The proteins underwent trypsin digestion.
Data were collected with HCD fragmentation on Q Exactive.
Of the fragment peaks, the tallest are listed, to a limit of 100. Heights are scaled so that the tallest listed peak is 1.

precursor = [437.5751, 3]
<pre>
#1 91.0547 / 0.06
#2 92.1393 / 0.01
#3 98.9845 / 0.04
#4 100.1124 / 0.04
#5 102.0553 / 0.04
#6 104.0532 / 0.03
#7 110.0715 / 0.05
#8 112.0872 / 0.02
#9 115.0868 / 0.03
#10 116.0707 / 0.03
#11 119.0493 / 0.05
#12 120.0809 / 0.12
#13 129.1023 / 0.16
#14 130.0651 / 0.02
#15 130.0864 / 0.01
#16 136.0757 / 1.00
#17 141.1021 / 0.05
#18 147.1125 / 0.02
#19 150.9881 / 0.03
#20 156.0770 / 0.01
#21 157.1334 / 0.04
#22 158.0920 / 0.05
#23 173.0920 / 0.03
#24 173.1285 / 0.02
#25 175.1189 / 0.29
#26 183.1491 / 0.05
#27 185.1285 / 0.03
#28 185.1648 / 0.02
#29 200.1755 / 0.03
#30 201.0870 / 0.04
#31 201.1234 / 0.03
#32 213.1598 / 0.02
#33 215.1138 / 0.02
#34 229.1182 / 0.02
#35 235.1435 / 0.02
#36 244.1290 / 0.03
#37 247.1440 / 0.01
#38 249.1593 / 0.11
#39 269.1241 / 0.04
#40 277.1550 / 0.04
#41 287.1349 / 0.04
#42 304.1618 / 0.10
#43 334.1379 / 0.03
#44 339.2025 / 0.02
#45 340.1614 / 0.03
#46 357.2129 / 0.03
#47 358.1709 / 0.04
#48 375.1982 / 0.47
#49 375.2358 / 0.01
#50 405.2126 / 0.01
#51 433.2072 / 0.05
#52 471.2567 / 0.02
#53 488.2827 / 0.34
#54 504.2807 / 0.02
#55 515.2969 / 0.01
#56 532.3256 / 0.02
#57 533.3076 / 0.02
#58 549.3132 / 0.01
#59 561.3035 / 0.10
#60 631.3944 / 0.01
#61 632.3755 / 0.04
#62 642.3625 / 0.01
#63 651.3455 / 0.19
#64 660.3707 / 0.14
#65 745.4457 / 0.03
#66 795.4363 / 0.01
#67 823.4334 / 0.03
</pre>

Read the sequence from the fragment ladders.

In neutral form, the 3+ precursor at m/z 437.5751 has a mass of 1309.703 Da.

y fragments, read from the C-terminus, starting with one water and one proton (19.018):
y1 175.1189: +156.1011 = R
y2 304.1618: +129.0429 = E
y3 375.1982: +71.0364 = A
y4 488.2827: +113.0845 = L/I
y5 651.3455: +163.0628 = Y
Last y ion to whole peptide (MH+): 659.37 = a stretch that the mass alone does not identify

b series, read from the N-terminus, beginning at a proton (1.007):
b 357.2129: +356.2056 = a stretch that the mass alone does not identify
b 504.2807: +147.0678 = F
b 561.3035: +57.0228 = G
b 660.3707: +99.0672 = V
b 823.4334: +163.0627 = Y

That gives [356.2056 Da]FGVYLAER; these steps do not settle the rest. I and L are not distinguished.

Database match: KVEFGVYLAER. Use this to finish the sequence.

The gap of 356.2056 is KVE, calculated 356.206.
Total: 1309.703 Da calculated, 1309.703 Da from the precursor.

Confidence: 0.99
Fragment ions: imm. Y (136.0757), y3 (375.1982), y4 (488.2827), y1 (175.1189), y5 (651.3455), b6 (660.3707), imm. F (120.0809), int YL-CO (249.1593), b5 (561.3035), y2 (304.1618), int VEFG (433.2072), y1-NH3 (158.0920), int AE (201.0870), y2-NH3 (287.1349), int YL (277.1550), a6 (632.3755), imm. E (102.0553), y3-NH3 (358.1709), int LA-CO (157.1334), int VE-CO (201.1234), int EFG (334.1379), int LA (185.1285), b4-NH3(2+) (244.1290), int AE-CO (173.0920), b3 (357.2129), a2 (200.1755), b7 (823.4334), b3-H2O (339.2025), int VE (229.1182), b4 (504.2807), imm. R-NH3 (112.0872), a5 (533.3076), y4-NH3 (471.2567), a7 (795.4363), b6-H2O (642.3625)